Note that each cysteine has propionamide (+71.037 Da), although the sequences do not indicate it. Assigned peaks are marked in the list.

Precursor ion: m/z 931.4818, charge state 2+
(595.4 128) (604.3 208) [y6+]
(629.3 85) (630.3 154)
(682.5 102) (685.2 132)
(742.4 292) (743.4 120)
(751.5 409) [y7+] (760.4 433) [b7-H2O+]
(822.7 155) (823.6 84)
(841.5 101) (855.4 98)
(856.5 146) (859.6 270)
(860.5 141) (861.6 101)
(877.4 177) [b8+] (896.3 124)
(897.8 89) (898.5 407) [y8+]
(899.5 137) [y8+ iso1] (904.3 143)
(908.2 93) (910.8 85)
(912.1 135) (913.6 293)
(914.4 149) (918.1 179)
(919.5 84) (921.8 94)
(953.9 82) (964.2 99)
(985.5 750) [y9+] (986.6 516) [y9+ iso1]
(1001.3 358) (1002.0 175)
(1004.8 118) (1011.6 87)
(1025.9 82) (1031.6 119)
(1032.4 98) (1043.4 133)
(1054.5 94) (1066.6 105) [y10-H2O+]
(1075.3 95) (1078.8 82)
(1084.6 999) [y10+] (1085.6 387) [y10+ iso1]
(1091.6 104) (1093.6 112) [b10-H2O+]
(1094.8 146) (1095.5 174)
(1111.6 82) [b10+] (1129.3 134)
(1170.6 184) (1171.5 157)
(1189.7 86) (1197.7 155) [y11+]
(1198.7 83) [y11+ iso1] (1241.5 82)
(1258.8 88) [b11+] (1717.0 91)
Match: SIFESTIVSFFGDALTK
Probability correct: 90%
PTMs: none
Molecular formula: C87H132N18O27
Precursor error: -1.0 ppm
Explained intensity: 44%
Order not fixed by the main ion series: S1-T6, G12-K17

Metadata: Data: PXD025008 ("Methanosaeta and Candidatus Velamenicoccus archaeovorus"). Conditions of this sample: run type: fraction series; organism: Methanosaeta and Candidatus Velamenicoccus archaeovorus (enrichment culture); material: cells; medium: methanogenic medium with limonene as carbon source; extract: 10 000 S pellet (10kS cells); fraction: gel slice 04. The peptides come from proteins digested with trypsin. The fragmentation method was CID, and the measurements were made on LTQ Orbitrap Velos. Fragment m/z values are accurate only to about 0.5.